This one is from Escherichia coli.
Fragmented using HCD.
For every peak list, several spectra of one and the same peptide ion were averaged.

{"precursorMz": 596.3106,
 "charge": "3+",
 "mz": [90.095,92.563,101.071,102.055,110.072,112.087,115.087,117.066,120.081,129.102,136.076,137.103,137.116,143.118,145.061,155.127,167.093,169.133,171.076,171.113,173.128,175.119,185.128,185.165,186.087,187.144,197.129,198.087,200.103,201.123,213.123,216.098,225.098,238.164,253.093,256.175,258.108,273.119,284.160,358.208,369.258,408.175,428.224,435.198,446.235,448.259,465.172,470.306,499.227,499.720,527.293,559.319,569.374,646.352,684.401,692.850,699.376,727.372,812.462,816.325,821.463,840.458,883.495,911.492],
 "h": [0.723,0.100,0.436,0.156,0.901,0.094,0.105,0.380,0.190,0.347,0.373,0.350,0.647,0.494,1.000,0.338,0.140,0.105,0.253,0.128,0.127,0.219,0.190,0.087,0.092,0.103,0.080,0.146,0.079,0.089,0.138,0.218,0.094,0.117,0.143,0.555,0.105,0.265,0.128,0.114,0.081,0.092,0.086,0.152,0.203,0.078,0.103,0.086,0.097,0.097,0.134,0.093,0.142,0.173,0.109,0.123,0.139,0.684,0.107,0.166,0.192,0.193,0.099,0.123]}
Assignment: SGAGIQESHVHDVTITK[Label:13C(6)15N(2)]
Reliability: very strong
Mods: a heavy SILAC label on K17
Chemical formula: C69[13C]6H123N21[15N]2O27
Intensity explained: 43%
Bonds covered: 10 of 16
Taxon: Escherichia coli
Order not fixed by the main ion series: S1-G2, I5-V10
Peak labels: 145.061 = b2 | 110.072 = H immonium | 137.116 = y1-H2O | 256.175 = y2 | 101.071 = Q immonium | 117.066 = a2 | 155.127 = y1 | 273.119 = b4 | 216.098 = b3 | 821.463 = y7 | 102.055 = E immonium | 198.087 = b3-H2O | 569.374 = y5 | 692.850 = y12-NH3++ | 238.164 = y2-H2O | 684.401 = y6 | 186.087 = int. GAG | 470.306 = y4 | 369.258 = y3